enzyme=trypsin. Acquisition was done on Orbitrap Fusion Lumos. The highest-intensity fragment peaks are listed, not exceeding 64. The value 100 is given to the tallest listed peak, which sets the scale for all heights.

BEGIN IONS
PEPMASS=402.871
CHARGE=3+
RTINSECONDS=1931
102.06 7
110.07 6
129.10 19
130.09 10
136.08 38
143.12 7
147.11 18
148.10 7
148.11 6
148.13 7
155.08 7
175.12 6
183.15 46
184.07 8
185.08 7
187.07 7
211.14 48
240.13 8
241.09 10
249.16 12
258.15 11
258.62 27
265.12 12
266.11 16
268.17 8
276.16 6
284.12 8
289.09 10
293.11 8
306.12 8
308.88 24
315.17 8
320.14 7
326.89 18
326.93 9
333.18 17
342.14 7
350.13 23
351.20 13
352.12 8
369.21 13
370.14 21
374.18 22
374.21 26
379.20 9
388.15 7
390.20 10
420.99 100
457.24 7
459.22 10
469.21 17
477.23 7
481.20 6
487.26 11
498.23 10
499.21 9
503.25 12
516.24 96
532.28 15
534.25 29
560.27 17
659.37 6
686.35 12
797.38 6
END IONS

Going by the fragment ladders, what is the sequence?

Neutral precursor mass: 1205.591 Da, from m/z 402.871 at charge 3+.

y ladder, read from the C-terminal end, beginning with water plus a proton (19.018):
y1 147.11: +128.09 = K
y2 276.16: +129.05 = E
y3 333.18: +57.02 = G
y4 390.20: +57.02 = G
y5 477.23: +87.03 = S
y6 534.25: +57.02 = G
Last y ion to MH+: 672.35 = a stretch of undetermined residues

b ladder, read from the N-terminal end, beginning with a proton (1.007):
b2 211.14: +210.13 = a gap that may be L/I + P (this step gives no order)
b3 374.21: +163.07 = Y
b4 503.25: +129.04 = E
b5 560.27: +57.02 = G

The complement of y 534.25 lies 113.09 from b 560.27: L/I

Together the steps give [210.13 Da]YEGLGSGGEK, with each open stretch written as its mass. L is written for L/I.

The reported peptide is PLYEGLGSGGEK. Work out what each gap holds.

210.13 = PL (calculated 210.137)
Peptide mass: 1205.593 Da (calculated).

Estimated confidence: near certain, 99%
Peak annotations:
102.06,immonium E
129.10,y1-18
130.09,y1-17
136.08,immonium Y
147.11,y1
183.15,a2
187.07,int. EG
211.14,b2
258.15,y2-18
258.62,y6-18^2
265.12,int. YE-28
276.16,y2
293.11,int. YE
315.17,y3-18
333.18,y3
350.13,int. YEG
374.21,b3
390.20,y4
459.22,y5-18
477.23,y5
503.25,b4
516.24,y6-18
532.28,a5
534.25,y6
560.27,b5
686.35,y8-18